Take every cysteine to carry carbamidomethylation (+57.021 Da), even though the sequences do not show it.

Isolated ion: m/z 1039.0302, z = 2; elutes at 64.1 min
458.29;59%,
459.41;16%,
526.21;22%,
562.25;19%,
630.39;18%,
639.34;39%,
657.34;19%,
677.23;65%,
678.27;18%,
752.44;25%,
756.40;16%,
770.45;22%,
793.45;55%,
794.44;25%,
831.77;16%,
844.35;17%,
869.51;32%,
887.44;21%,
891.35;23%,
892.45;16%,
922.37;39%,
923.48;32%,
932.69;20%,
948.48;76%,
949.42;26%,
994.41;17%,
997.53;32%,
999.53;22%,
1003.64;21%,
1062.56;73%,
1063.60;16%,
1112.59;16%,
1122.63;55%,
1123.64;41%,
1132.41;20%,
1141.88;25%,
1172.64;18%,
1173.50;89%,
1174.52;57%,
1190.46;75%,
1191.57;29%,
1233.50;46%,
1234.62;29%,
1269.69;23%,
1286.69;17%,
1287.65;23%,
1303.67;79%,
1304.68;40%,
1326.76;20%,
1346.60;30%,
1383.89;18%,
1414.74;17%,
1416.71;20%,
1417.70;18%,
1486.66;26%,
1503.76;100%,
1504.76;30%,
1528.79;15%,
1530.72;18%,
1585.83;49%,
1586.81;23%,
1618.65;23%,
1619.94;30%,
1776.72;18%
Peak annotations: 562.25 = y5, 677.23 = y6 +D, 891.35 = y8 +TI, 948.48 = y9 +G, 1062.56 = y10 +N, 1190.46 = y11 +Q, 1303.67 = y12 +I, 1416.71 = y13 +L, 1503.76 = y14 +S, 752.44 = y14^2+, 887.44 = b8, 1287.65 = b12, 1172.64 = y11-H2O, 1173.50 = y11-NH3, 1286.69 = y12-NH3, 1486.66 = y14-NH3, 1585.83 = y15-NH3, 756.40 = b7-H2O, 869.51 = b8-H2O, 997.53 = b9-H2O, 1112.59 = b10-NH3, 1269.69 = b12-H2O, 678.27 = y6 13C, 892.45 = y8 13C, 949.42 = y9 13C, 1063.60 = y10 13C, 1174.52 = y11-NH3 13C, 1191.57 = y11 13C, 1304.68 = y12 13C, 1417.70 = y13 13C, 1504.76 = y14 13C, 1586.81 = y15-NH3 13C
Assignment: METLVSLIQNGTIDENTAK, 0.99
Mods: none
Calculated monoisotopic mass: 2076.0409 Da
Share of listed intensity explained: 58%
Bond coverage: 10 of 18
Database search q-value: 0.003
Protein's organism: Trypanosoma cruzi
Stretches of unproven order: M1-V5, E15-K19

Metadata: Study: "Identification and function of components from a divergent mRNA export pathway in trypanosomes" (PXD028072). Taxon: Trypanosoma cruzi Dm28c. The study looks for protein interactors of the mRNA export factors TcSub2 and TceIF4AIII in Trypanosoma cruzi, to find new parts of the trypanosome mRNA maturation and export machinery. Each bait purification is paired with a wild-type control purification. Sample details: strain: Dm28c; genotype: wild type. Enzyme used for proteolysis: trypsin. Instrument | LTQ Orbitrap XL ETD. The fragment scans are low resolution (about ±0.5 m/z).